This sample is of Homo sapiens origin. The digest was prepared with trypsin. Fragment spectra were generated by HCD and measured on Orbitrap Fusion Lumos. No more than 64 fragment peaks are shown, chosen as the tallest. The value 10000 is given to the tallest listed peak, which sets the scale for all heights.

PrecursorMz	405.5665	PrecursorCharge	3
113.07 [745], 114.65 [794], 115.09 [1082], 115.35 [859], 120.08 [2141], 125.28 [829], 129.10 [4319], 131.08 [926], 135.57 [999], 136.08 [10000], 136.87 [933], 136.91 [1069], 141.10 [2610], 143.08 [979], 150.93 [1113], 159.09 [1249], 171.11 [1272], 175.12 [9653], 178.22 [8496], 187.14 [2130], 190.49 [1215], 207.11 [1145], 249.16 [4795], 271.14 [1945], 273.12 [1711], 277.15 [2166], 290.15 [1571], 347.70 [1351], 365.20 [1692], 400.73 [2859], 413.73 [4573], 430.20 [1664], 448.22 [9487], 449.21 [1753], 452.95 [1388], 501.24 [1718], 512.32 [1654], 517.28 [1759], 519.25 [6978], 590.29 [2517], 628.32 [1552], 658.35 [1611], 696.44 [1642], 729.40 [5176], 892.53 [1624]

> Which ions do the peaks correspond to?
* 175.12 = y(1) +R
* 448.22 = y(4) +GTD
* 519.25 = y(5) +A
* 590.29 = y(6) +A
* 512.32 = b(4)
* 696.44 = b(6) +LA
* 273.12 = y(2)-NH3
* 430.20 = y(4)-H2O
* 501.24 = y(5)-H2O

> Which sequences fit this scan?
VK(gg)GLLAAGTDR
How sure: 0.99
Next best: -

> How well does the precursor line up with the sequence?
The calculated m/z comes out at 405.5666, for an error of -0.2 ppm.

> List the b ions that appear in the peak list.
b4 and b6.

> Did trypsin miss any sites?
Missed cleavages: none.